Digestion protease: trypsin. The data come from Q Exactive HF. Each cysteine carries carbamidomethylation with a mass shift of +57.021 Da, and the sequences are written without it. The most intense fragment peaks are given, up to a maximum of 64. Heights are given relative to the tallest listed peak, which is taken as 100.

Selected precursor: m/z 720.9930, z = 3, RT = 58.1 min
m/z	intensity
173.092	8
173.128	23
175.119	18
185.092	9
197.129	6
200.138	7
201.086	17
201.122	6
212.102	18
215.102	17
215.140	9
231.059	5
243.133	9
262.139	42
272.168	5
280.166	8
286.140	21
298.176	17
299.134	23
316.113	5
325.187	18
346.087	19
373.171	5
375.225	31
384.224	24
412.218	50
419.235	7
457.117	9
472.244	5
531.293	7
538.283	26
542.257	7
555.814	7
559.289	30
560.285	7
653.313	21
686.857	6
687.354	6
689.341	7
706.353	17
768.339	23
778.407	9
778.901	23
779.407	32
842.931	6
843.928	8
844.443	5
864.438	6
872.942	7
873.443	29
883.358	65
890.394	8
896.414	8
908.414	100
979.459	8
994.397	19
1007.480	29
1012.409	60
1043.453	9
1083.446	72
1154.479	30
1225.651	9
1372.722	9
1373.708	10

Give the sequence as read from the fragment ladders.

Neutral mass 2159.957 Da (precursor m/z 720.9930, 3+).

We read the y series from the C-terminus, starting from water plus a proton (19.018):
y2 262.139: +243.121 = a mass that would fit D + K, or R + S
y3 375.225: +113.086 = L/I
y4 538.283: +163.058 = Y
y5 653.313: +115.030 = D
y6 768.339: +115.026 = D
y7 883.358: +115.019 = D
y8 1012.409: +129.051 = E
y9 1083.446: +71.037 = A
y10 1154.479: +71.033 = A
Last y ion to whole peptide (MH+): 1006.49 = a gap that this step does not resolve

The b ladder begins at 1.007 (a proton) and is read from the N-terminus:
b2 185.092: +184.085 = a mass that would fit P + S
b3 299.134: +114.042 = N
b4 412.218: +113.084 = L/I
b5 559.289: +147.071 = F
b6 706.353: +147.064 = F
b8 908.414: +202.061 = a mass that would fit A + M, or D + S
b9 1007.480: +99.066 = V

Partial sequence: <gap 184.085>NLFF<gap 202.061>VAAEDDDYL<gap 243.121>. L = Leu or Ile.

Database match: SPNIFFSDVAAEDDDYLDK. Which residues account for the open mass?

SP accounts for the 184.085 gap (calc. 184.085).
SD accounts for the 202.061 gap (calc. 202.059).
DK accounts for the 243.121 gap (calc. 243.122).
Whole peptide: calculated 2159.954 Da, measured 2159.957.

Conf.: secure, 99%
Matched peaks:
y2	262.14
y3	375.23
y4	538.28
y5	653.31
y6	768.34
y7	883.36
y8	1012.41
y9	1083.45
y10	1154.48
b2	185.09
b3	299.13
b4	412.22
b5	559.29
b6	706.35
b8	908.41
b9	1007.48
y8-18	994.40
b5-17	542.26
b8-18	890.39
a4	384.22
a5	531.29
int(AE-28)	173.09
int(AE)	201.09
int(PN)	212.10
int(DV)	215.10
int(DD)	231.06
int(DVA)	286.14
int(AED)	316.11
int(PNI)	325.19
int(DDD)	346.09
int(SDVA)	373.17